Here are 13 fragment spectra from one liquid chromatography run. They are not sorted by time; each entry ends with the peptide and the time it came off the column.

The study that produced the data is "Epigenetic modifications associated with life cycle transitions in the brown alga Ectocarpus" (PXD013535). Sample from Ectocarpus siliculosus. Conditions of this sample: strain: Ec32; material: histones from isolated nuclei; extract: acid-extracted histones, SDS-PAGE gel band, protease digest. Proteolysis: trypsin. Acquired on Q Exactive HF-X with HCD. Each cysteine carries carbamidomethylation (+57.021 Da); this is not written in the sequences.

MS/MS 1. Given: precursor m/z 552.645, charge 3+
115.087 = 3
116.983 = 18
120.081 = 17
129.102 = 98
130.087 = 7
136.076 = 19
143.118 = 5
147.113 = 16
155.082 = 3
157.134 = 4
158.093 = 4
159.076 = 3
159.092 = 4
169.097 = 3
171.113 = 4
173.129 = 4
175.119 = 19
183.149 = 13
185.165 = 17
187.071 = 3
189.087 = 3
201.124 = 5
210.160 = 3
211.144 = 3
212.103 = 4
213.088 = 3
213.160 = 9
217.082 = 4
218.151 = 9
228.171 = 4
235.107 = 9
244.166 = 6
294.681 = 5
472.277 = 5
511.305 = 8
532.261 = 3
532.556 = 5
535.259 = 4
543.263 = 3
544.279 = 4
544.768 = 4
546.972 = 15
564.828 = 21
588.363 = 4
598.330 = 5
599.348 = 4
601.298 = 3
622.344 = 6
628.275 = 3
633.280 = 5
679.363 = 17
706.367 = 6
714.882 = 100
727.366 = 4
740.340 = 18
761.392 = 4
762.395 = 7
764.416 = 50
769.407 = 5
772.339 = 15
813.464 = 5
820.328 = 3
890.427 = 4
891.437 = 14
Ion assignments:
ion	m/z
y(1) +R	175.119
y(5)	588.363
y(5)²⁺	294.681
y(10)²⁺	564.828
y(11)²⁺ +D	622.344
y(12)²⁺ +N	679.363
y(13)²⁺ +A	714.882
y(14)²⁺ +V	764.416
b(2) +KV	228.171
b(7)	727.366
y(1)-NH3	158.093
y(7)-NH3	813.464
y(13)-NH3²⁺	706.367
b(2)-H2O	210.160
b(2)-NH3	211.144
parent-NH3³⁺	546.972
Rank 1: KVANDQAVLESIGRR, near certain
tR = 37.3 min

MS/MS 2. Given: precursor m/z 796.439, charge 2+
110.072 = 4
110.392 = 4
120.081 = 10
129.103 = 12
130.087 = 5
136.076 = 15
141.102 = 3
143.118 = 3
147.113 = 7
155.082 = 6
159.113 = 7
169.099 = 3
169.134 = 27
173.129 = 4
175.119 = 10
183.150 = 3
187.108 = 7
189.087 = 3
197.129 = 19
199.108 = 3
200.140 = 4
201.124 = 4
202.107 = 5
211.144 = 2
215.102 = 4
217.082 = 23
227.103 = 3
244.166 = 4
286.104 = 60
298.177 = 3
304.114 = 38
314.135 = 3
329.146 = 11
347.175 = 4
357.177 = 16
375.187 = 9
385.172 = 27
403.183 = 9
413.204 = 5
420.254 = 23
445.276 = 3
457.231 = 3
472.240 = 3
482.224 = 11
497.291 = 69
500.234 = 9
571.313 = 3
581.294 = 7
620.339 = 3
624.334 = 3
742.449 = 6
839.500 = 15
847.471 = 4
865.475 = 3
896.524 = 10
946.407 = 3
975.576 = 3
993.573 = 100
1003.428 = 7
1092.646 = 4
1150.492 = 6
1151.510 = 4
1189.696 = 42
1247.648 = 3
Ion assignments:
ion	m/z
y(1) +K	147.113
y(5)	445.276
y(8) +PSL	742.449
y(9) +P	839.500
y(9)²⁺	420.254
y(10) +G	896.524
y(11) +P	993.573
y(11)²⁺	497.291
y(12) +V	1092.646
y(13) +P	1189.696
b(2) +TD	217.082
b(3) +S	304.114
b(4) +V	403.183
b(5) +P	500.234
y(1)-H2O	129.103
y(1)-NH3	130.087
b(3)-H2O	286.104
b(4)-H2O	385.172
b(5)-H2O	482.224
b(6)-H2O	581.294
a(2)	189.087
a(4)	375.187
a(5)	472.240
internal PG	155.082
internal SV-CO	159.113
internal SV-H2O	169.099
internal VP-CO	169.134
internal SL-CO	173.129
internal SV	187.108
internal VP	197.129
internal SL	201.124
internal PSL	298.177
Rank 1: TDSVPVPGPPSLAGGLK, near certain
tR = 67.5 min

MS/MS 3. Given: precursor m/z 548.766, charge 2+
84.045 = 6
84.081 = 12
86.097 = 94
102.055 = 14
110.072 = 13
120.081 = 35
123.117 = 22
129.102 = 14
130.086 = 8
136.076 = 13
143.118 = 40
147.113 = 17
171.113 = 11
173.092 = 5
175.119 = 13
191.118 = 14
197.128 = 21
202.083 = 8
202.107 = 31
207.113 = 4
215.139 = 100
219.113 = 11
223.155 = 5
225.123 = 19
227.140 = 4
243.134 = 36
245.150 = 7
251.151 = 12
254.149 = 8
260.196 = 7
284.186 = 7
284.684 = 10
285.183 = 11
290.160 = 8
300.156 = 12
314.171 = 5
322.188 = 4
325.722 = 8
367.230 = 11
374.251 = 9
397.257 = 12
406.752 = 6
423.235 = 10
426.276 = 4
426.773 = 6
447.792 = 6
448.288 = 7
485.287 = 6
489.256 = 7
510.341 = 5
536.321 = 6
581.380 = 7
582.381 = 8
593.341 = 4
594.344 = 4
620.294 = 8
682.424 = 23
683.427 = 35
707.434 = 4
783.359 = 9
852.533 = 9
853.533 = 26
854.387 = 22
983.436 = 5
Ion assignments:
ion	m/z
y(1) +R	175.119
y(3) +WQ	489.256
y(4) +M	620.294
y(5) +Y	783.359
y(7) +EA	983.436
b(2) +LE	243.134
b(3) +A	314.171
b(2)-H2O	225.123
a(2)	215.139
immonium E-H2O	84.045
immonium L/I	86.097
immonium E	102.055
immonium Y	136.076
Rank 1: LEAYMWQR, near certain
Probable co-eluting peptide: ELGITALHIK, 2+, precursor 547.83. Ions: y(1) 147.113, y(2) 260.196, b(3) 300.156, y(3) 397.257, y(4) 510.341, y(5) 581.380, y(6) 682.424, y(8) 852.533
tR = 53.4 min

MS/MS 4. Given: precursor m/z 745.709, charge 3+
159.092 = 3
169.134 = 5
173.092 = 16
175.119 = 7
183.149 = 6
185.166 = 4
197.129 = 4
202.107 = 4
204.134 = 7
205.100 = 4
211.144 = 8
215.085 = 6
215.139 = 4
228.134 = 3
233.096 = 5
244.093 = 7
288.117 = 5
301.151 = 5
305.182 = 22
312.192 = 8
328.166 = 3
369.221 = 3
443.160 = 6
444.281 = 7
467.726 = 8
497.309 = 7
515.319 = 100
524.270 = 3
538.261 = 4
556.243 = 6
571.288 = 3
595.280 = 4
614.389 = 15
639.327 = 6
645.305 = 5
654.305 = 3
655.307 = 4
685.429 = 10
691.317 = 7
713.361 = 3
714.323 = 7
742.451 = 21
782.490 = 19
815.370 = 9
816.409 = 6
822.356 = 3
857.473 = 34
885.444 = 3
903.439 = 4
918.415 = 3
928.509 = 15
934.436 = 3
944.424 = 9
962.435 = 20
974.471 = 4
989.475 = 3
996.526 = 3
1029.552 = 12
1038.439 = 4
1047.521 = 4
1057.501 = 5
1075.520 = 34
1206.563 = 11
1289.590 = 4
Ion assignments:
ion	m/z
y(2) +GK	204.134
y(3) +T	305.182
y(5) +PL	515.319
y(6) +V	614.389
y(7) +A	685.429
y(8) +G	742.451
y(9) +D	857.473
y(10) +A	928.509
y(11) +T	1029.552
b(2) +TA	173.092
b(3) +Q	301.151
b(6) +FEH	714.323
b(7) +T	815.370
b(8) +F	962.435
b(9) +L	1075.520
b(9)²⁺	538.261
b(10) +M	1206.563
b(11)²⁺ +T	654.305
y(5)-H2O	497.309
y(17)-H2O²⁺	885.444
b(8)-H2O	944.424
b(9)-H2O	1057.501
b(11)-H2O	1289.590
b(11)-H2O²⁺	645.305
a(9)	1047.521
internal VP-CO	169.134
internal PL-CO	183.149
internal VP	197.129
internal MT-CO	205.100
internal PL	211.144
internal MT-H2O	215.085
internal LT	215.139
internal GAV	228.134
internal MT	233.096
internal ADG	244.093
internal TAD	288.117
internal PLT	312.192
Rank 1: TAQFEHTFLMTADGAVPLTGK, near certain
tR = 70.9 min

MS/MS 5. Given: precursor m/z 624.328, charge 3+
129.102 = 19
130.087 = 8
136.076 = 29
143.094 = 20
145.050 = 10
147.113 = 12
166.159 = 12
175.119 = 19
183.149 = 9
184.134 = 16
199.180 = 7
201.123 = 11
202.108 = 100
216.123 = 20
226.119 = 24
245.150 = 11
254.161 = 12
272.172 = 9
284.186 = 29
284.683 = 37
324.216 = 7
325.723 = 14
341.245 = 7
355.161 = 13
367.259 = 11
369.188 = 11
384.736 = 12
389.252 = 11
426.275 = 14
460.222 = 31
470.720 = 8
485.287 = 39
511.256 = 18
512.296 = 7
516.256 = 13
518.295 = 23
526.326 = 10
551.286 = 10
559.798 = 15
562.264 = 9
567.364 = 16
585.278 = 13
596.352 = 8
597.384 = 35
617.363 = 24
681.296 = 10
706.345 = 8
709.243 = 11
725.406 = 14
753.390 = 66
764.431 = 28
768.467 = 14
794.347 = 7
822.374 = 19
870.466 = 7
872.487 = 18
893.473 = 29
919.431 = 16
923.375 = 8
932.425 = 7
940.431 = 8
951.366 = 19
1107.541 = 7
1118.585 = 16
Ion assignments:
ion	m/z
y(1) +R	175.119
y(3) +LT	389.252
y(4) +E	518.295
y(5) +V	617.363
y(6) +F	764.431
y(7) +E	893.473
y(9) +PQ	1118.585
y(9)²⁺	559.798
b(2) +RP	254.161
b(6)	753.390
b(9) +PQE	1107.541
y(9)-NH3²⁺	551.286
internal PEQ	355.161
Rank 1: RPEQLEPQEFVELTR, near certain
tR = 61.9 min

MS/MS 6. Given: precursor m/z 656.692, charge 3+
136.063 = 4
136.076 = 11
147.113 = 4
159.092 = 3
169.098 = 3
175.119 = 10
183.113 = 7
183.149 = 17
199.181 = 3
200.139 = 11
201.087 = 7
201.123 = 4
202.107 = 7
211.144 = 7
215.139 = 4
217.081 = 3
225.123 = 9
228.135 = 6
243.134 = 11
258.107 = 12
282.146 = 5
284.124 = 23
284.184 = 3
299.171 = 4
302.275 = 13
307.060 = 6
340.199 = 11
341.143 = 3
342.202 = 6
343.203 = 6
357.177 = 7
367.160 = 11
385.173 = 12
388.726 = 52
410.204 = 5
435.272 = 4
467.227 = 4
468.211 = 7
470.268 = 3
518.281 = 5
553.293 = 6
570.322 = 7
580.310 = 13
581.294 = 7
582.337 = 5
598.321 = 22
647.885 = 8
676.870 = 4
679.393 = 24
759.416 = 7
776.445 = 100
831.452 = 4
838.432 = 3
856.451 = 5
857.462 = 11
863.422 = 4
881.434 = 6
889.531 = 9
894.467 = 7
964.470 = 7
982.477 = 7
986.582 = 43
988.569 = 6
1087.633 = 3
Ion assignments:
ion	m/z
y(1) +R	175.119
y(3) +FL	435.272
y(4) +F	582.337
y(5) +P	679.393
y(5)²⁺	340.199
y(6) +P	776.445
y(6)²⁺	388.726
y(7) +L	889.531
y(8) +P	986.582
y(9) +T	1087.633
b(2) +QV	228.135
b(3) +A	299.171
b(6) +EGL	598.321
b(9) +PAD	881.434
b(10) +T	982.477
y(6)-NH3	759.416
y(12)-H2O²⁺	676.870
b(3)-NH3	282.146
b(4)-H2O	410.204
b(5)-H2O	467.227
b(5)-NH3	468.211
b(6)-H2O	580.310
b(6)-NH3	581.294
b(9)-H2O	863.422
b(10)-H2O	964.470
a(2)	200.139
a(6)	570.322
internal PA	169.098
internal LP-CO	183.149
internal AE	201.087
internal LP	211.144
internal DT	217.081
internal AEG	258.107
internal PAD	284.124
internal VAEG	357.177
internal PADT	385.173
Rank 1: QVAEGLPADTPLPPFFLR, near certain
tR = 93.8 min

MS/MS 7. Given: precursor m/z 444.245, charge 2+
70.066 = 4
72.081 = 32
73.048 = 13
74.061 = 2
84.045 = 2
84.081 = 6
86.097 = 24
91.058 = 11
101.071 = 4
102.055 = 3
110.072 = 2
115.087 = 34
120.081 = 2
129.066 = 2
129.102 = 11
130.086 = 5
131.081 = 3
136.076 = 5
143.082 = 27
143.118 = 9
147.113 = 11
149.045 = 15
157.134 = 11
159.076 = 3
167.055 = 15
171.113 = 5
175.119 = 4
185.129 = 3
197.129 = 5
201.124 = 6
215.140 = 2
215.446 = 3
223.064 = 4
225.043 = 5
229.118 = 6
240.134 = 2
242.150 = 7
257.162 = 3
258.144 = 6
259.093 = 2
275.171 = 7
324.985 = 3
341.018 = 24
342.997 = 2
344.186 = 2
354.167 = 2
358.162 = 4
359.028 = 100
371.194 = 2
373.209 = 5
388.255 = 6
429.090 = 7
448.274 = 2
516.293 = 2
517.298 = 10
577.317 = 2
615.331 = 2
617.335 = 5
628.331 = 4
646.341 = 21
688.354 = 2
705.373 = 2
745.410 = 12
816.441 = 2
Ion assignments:
ion	m/z
y(1) +K	147.113
y(2) +Q	275.171
y(3) +L	388.255
y(4) +E	517.298
y(5) +E	646.341
y(6) +V	745.410
y(6)²⁺	373.209
y(7) +A	816.441
b(2) +AA	143.082
b(3) +V	242.150
b(4) +E	371.194
y(1)-H2O	129.102
y(1)-NH3	130.086
y(2)-H2O	257.162
y(2)-NH3	258.144
y(5)-H2O	628.331
a(2)	115.087
internal VEE	358.162
immonium V	72.081
immonium E-H2O	84.045
immonium K-NH3	84.081
immonium L/I	86.097
immonium Q	101.071
immonium E	102.055
Rank 1: AAVEELQK, near certain
tR = 26.4 min

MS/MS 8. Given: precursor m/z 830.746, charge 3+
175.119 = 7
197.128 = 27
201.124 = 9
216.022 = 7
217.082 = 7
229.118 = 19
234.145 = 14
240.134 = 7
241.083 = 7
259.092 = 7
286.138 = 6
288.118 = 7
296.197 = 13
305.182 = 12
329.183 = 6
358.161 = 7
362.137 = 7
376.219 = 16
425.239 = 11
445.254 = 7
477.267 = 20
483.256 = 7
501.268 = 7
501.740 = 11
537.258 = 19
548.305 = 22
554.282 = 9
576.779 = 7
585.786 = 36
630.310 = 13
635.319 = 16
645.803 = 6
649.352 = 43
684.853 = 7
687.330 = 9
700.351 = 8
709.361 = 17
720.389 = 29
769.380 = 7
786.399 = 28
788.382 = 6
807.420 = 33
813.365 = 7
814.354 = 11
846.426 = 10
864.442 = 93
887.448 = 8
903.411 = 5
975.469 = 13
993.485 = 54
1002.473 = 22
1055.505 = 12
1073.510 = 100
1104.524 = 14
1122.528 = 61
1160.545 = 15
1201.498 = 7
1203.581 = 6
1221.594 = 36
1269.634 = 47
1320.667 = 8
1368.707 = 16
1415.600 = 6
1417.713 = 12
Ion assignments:
ion	m/z
y(2) +SK	234.145
y(3) +A	305.182
y(4) +A	376.219
y(5) +T	477.267
y(6) +A	548.305
y(7) +T	649.352
y(8) +A	720.389
y(9) +S	807.420
y(10) +G	864.442
y(11) +E	993.485
y(12) +E	1122.528
y(13) +V	1221.594
y(14) +V	1320.667
y(15) +P	1417.713
y(15)²⁺	709.361
b(3) +KEA	329.183
b(5) +TA	501.268
b(6) +E	630.310
b(7) +G	687.330
b(8) +V	786.399
b(9) +T	887.448
b(10) +D	1002.473
b(10)²⁺	501.740
b(11) +A	1073.510
b(11)²⁺	537.258
b(12)²⁺ +P	585.786
b(13) +V	1269.634
b(13)²⁺	635.319
b(14) +V	1368.707
b(14)²⁺	684.853
y(10)-H2O	846.426
y(11)-H2O	975.469
y(12)-H2O	1104.524
y(13)-H2O	1203.581
y(15)-H2O²⁺	700.351
b(2)-H2O	240.134
b(5)-H2O	483.256
b(8)-NH3	769.380
b(11)-H2O	1055.505
b(12)-H2O²⁺	576.779
internal PV	197.128
internal VT	201.124
internal TD	217.082
internal VE	229.118
internal EE-H2O	241.083
internal EE	259.092
internal EGV	286.138
internal TDA	288.118
internal PVV	296.197
internal VEE	358.161
internal PVVE	425.239
internal PVVEE	554.282
Rank 1: KEATAEGVTDAPVVEEGSATATAASK, near certain
tR = 45.2 min

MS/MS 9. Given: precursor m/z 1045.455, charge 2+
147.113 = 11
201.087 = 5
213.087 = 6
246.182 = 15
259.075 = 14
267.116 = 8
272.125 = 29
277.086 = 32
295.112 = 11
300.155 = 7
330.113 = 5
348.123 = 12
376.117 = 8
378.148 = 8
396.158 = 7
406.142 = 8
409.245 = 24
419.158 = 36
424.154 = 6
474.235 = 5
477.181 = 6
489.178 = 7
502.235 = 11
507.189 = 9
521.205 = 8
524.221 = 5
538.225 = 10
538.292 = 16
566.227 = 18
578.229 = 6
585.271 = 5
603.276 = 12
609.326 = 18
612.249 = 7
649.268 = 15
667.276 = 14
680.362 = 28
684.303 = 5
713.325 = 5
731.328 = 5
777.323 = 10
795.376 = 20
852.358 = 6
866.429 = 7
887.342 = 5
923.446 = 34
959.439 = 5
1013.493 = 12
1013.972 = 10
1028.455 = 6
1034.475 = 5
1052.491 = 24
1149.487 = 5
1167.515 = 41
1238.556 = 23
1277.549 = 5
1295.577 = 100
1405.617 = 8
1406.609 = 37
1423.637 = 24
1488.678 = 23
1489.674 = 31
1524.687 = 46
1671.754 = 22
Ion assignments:
ion	m/z
y(1) +K	147.113
y(2) +V	246.182
y(3) +Y	409.245
y(4) +E	538.292
y(5) +A	609.326
y(6) +A	680.362
y(8) +AD	866.429
y(9) +G	923.446
y(10) +E	1052.491
y(11) +D	1167.515
y(12) +A	1238.556
y(13) +G	1295.577
y(14) +Q	1423.637
y(15) +T	1524.687
y(16) +F	1671.754
b(3) +AAE	272.125
b(4) +M(ox)	419.158
b(5) +F	566.227
b(6) +T	667.276
b(8) +QG	852.358
y(10)-H2O	1034.475
y(14)-H2O	1405.617
y(14)-NH3	1406.609
b(6)-CH4SO	603.276
b(6)-H2O	649.268
b(7)-H2O	777.323
internal AE	201.087
internal EM(ox)-H2O	259.075
internal M(ox)F-CO	267.116
internal EM(ox)	277.086
internal M(ox)F	295.112
internal AEM(ox)-H2O	330.113
internal AEM(ox)	348.123
internal M(ox)FT-H2O	378.148
internal M(ox)FT	396.158
internal EM(ox)F-H2O	406.142
internal EM(ox)F	424.154
internal M(ox)FTQ	524.221
Rank 1: AAEM(ox)FTQGADEGADAAEYVK, near certain
tR = 54.2 min

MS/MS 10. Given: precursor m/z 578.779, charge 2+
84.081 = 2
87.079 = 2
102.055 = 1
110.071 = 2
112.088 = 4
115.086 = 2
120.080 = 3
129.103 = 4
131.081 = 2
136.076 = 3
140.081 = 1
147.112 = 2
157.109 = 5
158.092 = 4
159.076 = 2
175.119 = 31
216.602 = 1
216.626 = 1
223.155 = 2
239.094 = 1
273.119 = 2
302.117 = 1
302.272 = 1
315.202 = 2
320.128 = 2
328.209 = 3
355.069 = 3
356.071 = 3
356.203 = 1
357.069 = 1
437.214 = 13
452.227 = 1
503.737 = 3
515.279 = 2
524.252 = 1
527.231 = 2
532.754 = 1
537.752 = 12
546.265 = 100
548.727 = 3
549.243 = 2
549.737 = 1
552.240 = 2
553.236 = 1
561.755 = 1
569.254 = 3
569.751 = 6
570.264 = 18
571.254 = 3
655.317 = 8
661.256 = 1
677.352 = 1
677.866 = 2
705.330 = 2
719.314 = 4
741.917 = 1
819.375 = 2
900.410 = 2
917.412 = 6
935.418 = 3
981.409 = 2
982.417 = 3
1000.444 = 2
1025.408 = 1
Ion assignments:
ion	m/z
y(1) +R	175.119
y(3) +NY	452.227
y(7)	1000.444
b(5)	705.330
b(6) +N	819.375
y(1)-H2O	157.109
y(1)-NH3	158.092
parent-NH3²⁺	570.264
immonium E	102.055
immonium R-NH3	112.088
immonium Y	136.076
Rank 1: RQQYENYR, very likely
tR = 20.5 min

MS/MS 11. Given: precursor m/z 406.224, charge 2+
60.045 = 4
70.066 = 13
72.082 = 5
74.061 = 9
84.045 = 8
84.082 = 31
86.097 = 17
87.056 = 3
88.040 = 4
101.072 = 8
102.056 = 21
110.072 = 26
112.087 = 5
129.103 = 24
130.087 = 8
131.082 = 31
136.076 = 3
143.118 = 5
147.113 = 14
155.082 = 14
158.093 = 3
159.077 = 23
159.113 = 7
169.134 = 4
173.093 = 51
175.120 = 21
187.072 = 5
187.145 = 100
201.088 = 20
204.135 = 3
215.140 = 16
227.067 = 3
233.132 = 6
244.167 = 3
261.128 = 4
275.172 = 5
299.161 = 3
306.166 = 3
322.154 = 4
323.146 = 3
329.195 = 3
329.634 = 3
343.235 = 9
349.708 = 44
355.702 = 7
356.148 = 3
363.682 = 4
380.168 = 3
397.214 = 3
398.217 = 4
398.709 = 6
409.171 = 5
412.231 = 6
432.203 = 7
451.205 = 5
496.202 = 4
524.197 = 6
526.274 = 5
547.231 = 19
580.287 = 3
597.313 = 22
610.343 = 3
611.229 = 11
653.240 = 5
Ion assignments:
ion	m/z
y(1) +K	147.113
y(3) +GA	275.172
y(4) +H	412.231
y(5) +N	526.274
y(6) +A	597.313
y(6)²⁺	299.161
y(7)²⁺ +L	355.702
b(2) +TL	215.140
y(1)-H2O	129.103
y(1)-NH3	130.087
y(6)-NH3	580.287
a(1)	74.061
a(2)	187.145
internal ANH	323.146
internal ANHG	380.168
immonium K-NH3	84.082
immonium L/I	86.097
immonium N	87.056
immonium H	110.072
Rank 1: TLANHGAK, near certain
tR = 15.8 min

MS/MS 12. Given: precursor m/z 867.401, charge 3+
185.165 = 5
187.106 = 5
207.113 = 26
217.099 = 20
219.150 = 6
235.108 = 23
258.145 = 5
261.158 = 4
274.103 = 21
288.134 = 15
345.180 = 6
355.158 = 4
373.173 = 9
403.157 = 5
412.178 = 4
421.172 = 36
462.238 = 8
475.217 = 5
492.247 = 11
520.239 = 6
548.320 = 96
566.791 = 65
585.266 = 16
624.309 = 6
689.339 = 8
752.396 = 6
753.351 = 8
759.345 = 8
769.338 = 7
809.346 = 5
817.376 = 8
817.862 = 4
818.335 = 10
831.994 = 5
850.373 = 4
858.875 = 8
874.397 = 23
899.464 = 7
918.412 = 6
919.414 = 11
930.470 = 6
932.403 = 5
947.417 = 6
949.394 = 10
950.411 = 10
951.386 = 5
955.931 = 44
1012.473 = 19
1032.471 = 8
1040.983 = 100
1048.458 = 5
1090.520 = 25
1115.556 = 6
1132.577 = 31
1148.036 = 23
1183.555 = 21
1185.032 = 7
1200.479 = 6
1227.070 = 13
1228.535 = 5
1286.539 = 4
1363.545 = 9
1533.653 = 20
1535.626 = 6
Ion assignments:
ion	m/z
y(4)	548.320
y(9)	1132.577
y(9)²⁺	566.791
y(10)²⁺ +D	624.309
y(12)²⁺ +EE	753.351
y(13)²⁺ +Q	817.376
y(14)²⁺ +N	874.397
y(15)²⁺ +Y	955.931
y(16)²⁺ +L	1012.473
y(17)²⁺ +G	1040.983
y(18)²⁺ +V	1090.520
y(19)²⁺ +D	1148.036
y(20)²⁺ +A	1183.555
y(21)²⁺ +S	1227.070
b(2) +FS	235.108
b(4) +AD	421.172
b(5) +V	520.239
y(9)-NH3	1115.556
y(15)-NH3²⁺	947.417
y(17)-NH3²⁺	1032.471
b(2)-H2O	217.099
b(3)-H2O	288.134
b(4)-H2O	403.157
a(2)	207.113
a(5)	492.247
internal SAD	274.103
internal SADV	373.173
internal PSERD	585.266
Rank 1: FSADVGLYNQEEDPSERDPYLR, near certain
tR = 63.4 min

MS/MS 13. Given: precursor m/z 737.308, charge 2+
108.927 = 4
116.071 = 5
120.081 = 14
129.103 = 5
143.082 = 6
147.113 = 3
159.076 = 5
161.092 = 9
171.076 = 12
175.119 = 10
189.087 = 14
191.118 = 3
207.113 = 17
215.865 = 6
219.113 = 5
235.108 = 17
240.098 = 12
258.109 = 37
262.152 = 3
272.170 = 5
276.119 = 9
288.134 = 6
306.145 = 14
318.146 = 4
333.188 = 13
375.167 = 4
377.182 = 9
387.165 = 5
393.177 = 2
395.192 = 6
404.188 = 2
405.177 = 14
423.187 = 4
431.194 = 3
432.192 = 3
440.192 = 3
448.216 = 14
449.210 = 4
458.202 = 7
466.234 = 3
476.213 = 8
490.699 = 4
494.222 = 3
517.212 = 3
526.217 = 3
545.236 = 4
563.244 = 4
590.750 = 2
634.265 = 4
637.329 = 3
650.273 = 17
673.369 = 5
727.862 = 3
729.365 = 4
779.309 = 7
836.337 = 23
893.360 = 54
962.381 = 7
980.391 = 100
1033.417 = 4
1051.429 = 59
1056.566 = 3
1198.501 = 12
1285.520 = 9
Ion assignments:
ion	m/z
y(1) +R	175.119
y(2) +S	262.152
y(3) +A	333.188
y(4) +D	448.216
y(5) +D	563.244
y(6) +S	650.273
y(7) +E	779.309
y(8) +G	836.337
y(9) +G	893.360
y(10) +S	980.391
y(10)²⁺	490.699
y(11) +A	1051.429
y(11)²⁺	526.217
y(12) +F	1198.501
y(13) +S	1285.520
b(2) +ST	189.087
b(3) +S	276.119
b(4) +F	423.187
b(5) +A	494.222
y(5)-H2O	545.236
y(10)-H2O	962.381
y(11)-H2O	1033.417
y(11)-H2O²⁺	517.212
y(12)-H2O²⁺	590.750
y(13)-H2O²⁺	634.265
b(2)-H2O	171.076
b(3)-H2O	258.109
b(4)-H2O	405.177
b(5)-H2O	476.213
a(2)	161.092
a(4)	395.192
internal AS	159.076
internal FA-CO	191.118
internal SF-CO	207.113
internal FA	219.113
internal SF	235.108
internal SFA-H2O	288.134
internal SFA	306.145
internal SFAS	393.177
immonium F	120.081
Rank 1: STSFASGGESDDASR, near certain
tR = 26.8 min